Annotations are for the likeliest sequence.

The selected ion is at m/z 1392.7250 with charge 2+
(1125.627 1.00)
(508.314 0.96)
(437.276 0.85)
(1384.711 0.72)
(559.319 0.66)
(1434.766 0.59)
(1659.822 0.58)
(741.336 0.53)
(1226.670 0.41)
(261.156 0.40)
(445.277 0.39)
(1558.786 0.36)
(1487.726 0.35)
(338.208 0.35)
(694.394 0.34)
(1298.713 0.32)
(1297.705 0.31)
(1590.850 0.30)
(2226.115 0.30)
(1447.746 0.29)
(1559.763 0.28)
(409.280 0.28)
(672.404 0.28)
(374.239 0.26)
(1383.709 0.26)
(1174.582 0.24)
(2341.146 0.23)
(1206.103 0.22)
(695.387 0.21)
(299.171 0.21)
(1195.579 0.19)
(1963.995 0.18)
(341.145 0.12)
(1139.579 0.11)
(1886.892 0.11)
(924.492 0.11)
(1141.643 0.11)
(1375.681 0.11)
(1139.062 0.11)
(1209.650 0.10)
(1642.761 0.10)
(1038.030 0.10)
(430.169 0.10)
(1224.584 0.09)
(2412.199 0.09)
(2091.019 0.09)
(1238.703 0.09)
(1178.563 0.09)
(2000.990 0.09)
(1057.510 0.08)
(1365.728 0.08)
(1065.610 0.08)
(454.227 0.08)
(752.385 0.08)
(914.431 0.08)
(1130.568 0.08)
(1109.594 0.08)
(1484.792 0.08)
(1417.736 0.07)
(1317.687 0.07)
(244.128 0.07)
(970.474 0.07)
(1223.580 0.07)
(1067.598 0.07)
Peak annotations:
244.128: y2-NH3
261.156: y2
299.171: int INA
338.208: b3
341.145: int PEN
374.239: y3
409.280: a4
430.169: int WQD
437.276: b4
445.277: y4
454.227: int PENL
508.314: b5
559.319: y5
672.404: y6
694.394: b6
924.492: y17++
1125.627: y10
1139.062: y20++
1174.582: y21++
1206.103: b22++
1209.650: y11-NH3
1226.670: y11
1297.705: y12
1298.713: y12 13C
1383.709: precursor-H2O++
1417.736: y13-NH3
1434.766: y13
1487.726: b13
1590.850: y15
1659.822: b15
2226.115: b20
What it could be:
* [-17.0265]-QLLVAWQDQEGVHATPENLINALNK, 0.99
Molecular formula: C124H194N34O39 | Calculated mass: 2783.4242 Da | Matched intensity: 68% | Source protein: THO complex subunit 1 (THOC1, Q96FV9) | Position in protein: 615-639 | Organism: Homo sapiens | Measured neutral mass: 2783.435 Da | Residues whose order the peaks leave open: Q1-L3, Q7-D8, Q9-E10, G11-V12, P16-L19, N24-K25

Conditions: The sample derives from Homo sapiens. Sample details: strain: LoVo. For digestion, trypsin was used. Fragmented by HCD.